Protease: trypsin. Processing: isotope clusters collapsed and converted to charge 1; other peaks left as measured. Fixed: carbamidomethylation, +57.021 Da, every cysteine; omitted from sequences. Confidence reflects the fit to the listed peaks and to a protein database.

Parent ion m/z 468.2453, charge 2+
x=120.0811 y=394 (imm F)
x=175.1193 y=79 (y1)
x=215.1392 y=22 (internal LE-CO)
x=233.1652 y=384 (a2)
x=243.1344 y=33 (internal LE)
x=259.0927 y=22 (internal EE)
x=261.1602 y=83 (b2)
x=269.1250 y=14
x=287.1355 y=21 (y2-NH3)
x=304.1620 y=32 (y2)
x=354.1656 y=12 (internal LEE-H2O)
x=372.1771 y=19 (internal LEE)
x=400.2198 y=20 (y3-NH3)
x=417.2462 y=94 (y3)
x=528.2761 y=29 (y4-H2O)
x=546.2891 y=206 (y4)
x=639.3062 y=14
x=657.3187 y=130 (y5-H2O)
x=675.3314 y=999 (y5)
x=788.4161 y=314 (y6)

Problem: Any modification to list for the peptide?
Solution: No, none.

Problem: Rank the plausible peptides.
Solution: FLEELER (confidence 95%)

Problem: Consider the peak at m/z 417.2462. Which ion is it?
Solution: mz=417.2462; ion=y3; description=the last 3 residues (LER), charge 1+